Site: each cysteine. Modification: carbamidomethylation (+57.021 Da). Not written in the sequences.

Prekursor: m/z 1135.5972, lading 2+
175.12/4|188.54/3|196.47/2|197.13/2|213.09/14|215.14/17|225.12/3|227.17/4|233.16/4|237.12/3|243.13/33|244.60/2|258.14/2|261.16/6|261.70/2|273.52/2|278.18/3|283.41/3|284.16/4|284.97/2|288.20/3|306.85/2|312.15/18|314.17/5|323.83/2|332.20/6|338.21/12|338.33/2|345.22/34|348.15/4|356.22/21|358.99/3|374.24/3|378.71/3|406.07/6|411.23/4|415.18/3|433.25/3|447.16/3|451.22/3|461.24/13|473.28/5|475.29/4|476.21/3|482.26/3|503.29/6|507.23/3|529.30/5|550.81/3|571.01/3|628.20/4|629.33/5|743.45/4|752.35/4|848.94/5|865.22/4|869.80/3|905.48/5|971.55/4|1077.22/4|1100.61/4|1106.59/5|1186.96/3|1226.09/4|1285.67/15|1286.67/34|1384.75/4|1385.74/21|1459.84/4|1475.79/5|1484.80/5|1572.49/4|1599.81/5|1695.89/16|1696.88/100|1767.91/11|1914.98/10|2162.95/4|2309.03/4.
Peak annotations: y1 at 175.12, y2 at 288.20, y3 at 345.22, y7 at 743.45, y9 at 971.55, y10 at 1100.61, y12 at 1286.67, y13 at 1385.74, y14 at 1484.80, y15 at 1599.81, y16 at 1696.88, y16^2 at 848.94, y17 at 1767.91, y18 at 1914.98, b2 at 243.13, b3 at 356.22, b4 at 503.29, b2-H2O at 225.12, b3-H2O at 338.21, a2 at 215.14, int. PD at 213.09, int. IL at 227.17, int. LF-CO at 233.16, int. LF at 261.16, int. PDV at 312.15, int. DVV at 314.17, int. LFA at 332.20, int. ILF at 374.24, int. PDVV at 411.23, int. VGEE at 415.18
Assignment: EILFAPDVVGEEVELAVN(+0.98)GLR
Est. probability: 95%
Mods: deamidation on N18; Chemical formula: C102H164N24O34; Calculated monoisotopic mass: 2269.1842 Da; Mass error: -1.9 ppm; Bonds covered: 14 of 20; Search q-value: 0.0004; Protein's organism: Coprothermobacter proteolyticus; Neutral mass: 2269.180 Da

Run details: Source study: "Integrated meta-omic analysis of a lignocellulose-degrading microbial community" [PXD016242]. Experimental condition: organism: SEM1b microbial consortium (Ruminiclostridium thermocellum, Coprothermobacter proteolyticus, Methanothermobacter thermautotrophicus and others); material: cells from culture; medium: spruce cellulose medium; time: 13 h. Digestion enzyme: trypsin. Spectra from Q Exactive, fragmentation method HCD.